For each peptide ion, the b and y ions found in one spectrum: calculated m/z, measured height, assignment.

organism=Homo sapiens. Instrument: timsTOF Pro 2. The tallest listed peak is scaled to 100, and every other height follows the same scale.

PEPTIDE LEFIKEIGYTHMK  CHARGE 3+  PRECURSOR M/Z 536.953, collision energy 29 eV
BEGIN PEAKS
- 243.134 / 21 (b2)
- 278.153 / 36 (y2)
- 368.676 / 42 (y6++)
- 390.202 / 52 (b3)
- 415.212 / 29 (y3)
- 437.258 / 35 (b7++)
- 516.260 / 51 (y4)
- 553.787 / 45 (y9++)
- 597.824 / 39 (b10++)
- 610.329 / 90 (y10++)
- 631.381 / 17 (b5)
- 666.353 / 42 (b11++)
- 679.323 / 18 (y5)
- 683.863 / 51 (y11++)
- 731.874 / 33 (b12++)
- 736.345 / 70 (y6)
- 748.384 / 100 (y12++)
- 760.424 / 24 (b6)
- 849.429 / 78 (y7)
- 873.508 / 24 (b7)
- 930.529 / 49 (b8)
- 978.471 / 45 (y8)
- 1093.593 / 33 (b9)
- 1106.566 / 9 (y9)
- 1194.641 / 24 (b10)
- 1219.650 / 4 (y10)
END PEAKS

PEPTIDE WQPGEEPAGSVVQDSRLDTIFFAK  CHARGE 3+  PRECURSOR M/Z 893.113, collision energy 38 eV
BEGIN PEAKS
- 315.145 / 89 (b2)
- 512.287 / 23 (y4)
- 598.262 / 73 (b5)
- 599.335 / 64 (y10++)
- 727.305 / 21 (b6)
- 895.394 / 52 (b8)
- 976.018 / 94 (y18++)
- 1040.539 / 69 (y19++)
- 1133.571 / 82 (y21++)
- 1182.098 / 100 (y22++)
END PEAKS

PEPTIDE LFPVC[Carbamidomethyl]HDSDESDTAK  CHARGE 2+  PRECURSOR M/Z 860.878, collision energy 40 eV
BEGIN PEAKS
- 218.150 / 57 (y2)
- 457.281 / 42 (b4)
- 521.257 / 85 (y5)
- 617.312 / 93 (b5)
- 650.299 / 58 (y6)
- 754.370 / 100 (b6)
- 852.358 / 71 (y8)
- 967.385 / 52 (y9)
- 1071.456 / 90 (b9)
- 1104.444 / 91 (y10)
- 1200.499 / 75 (b10)
- 1264.475 / 21 (y11)
- 1363.543 / 39 (y12)
- 1460.596 / 29 (y13)
END PEAKS

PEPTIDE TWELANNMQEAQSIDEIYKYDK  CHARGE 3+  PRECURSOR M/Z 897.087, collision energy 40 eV
BEGIN PEAKS
- 288.134 / 88 (b2)
- 417.177 / 85 (b3)
- 530.261 / 56 (b4)
- 601.298 / 87 (b5)
- 637.319 / 100 (y10++)
- 716.361 / 60 (y5)
- 829.445 / 72 (y6)
- 930.938 / 85 (y15++)
- 958.488 / 49 (y7)
- 987.959 / 94 (y16++)
- 1044.981 / 57 (y17++)
- 1073.515 / 70 (y8)
- 1080.499 / 54 (y18++)
- 1137.041 / 16 (y19++)
- 1201.563 / 65 (y20++)
- 1273.631 / 44 (y10)
END PEAKS

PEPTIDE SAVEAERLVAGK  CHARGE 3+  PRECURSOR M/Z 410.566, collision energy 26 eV
BEGIN PEAKS
- 275.171 / 51 (y3)
- 374.240 / 54 (y4)
- 422.256 / 55 (y8++)
- 478.264 / 55 (b9++)
- 486.777 / 97 (y9++)
- 487.324 / 56 (y5)
- 536.311 / 100 (y10++)
- 542.293 / 24 (b11++)
- 571.830 / 68 (y11++)
- 743.368 / 75 (b7)
- 772.468 / 47 (y7)
- 843.505 / 46 (y8)
- 972.547 / 32 (y9)
END PEAKS

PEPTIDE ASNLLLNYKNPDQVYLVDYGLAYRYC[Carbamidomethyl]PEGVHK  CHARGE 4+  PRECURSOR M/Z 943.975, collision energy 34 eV
BEGIN PEAKS
- 386.203 / 37 (b4)
- 440.262 / 57 (y4)
- 499.287 / 76 (b5)
- 566.311 / 46 (b10++)
- 612.372 / 52 (b6)
- 654.811 / 47 (y10++)
- 666.357 / 28 (y6)
- 672.351 / 62 (b12++)
- 726.414 / 46 (b7)
- 736.381 / 70 (b13++)
- 746.872 / 64 (y12++)
- 785.915 / 35 (b14++)
- 856.914 / 43 (y14++)
- 867.446 / 35 (b15++)
- 889.478 / 17 (b8)
- 914.428 / 44 (y15++)
- 923.989 / 18 (b16++)
- 963.962 / 39 (y16++)
- 973.523 / 31 (b17++)
- 989.451 / 18 (y8)
- 1017.573 / 9 (b9)
- 1020.504 / 100 (y17++)
- 1102.036 / 44 (y18++)
- 1112.568 / 58 (b19++)
- 1131.616 / 33 (b10)
- 1151.570 / 37 (y19++)
- 1197.621 / 49 (b21++)
- 1215.599 / 25 (y20++)
- 1233.139 / 42 (b22++)
- 1343.695 / 23 (b12)
- 1378.661 / 62 (y23++)
- 1471.754 / 29 (b13)
END PEAKS

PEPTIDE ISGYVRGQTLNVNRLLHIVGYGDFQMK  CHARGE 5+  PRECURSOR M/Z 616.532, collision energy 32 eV
BEGIN PEAKS
- 278.153 / 44 (y2)
- 406.212 / 22 (y3)
- 473.210 / 28 (y8++)
- 538.298 / 34 (b10++)
- 579.287 / 70 (y10++)
- 725.329 / 100 (y6)
- 836.468 / 56 (b15++)
- 861.458 / 47 (b8)
- 888.392 / 43 (y7)
- 945.413 / 16 (y8)
- 961.540 / 56 (b17++)
- 1002.528 / 42 (y17++)
- 1044.482 / 36 (y9)
- 1157.566 / 38 (y10)
END PEAKS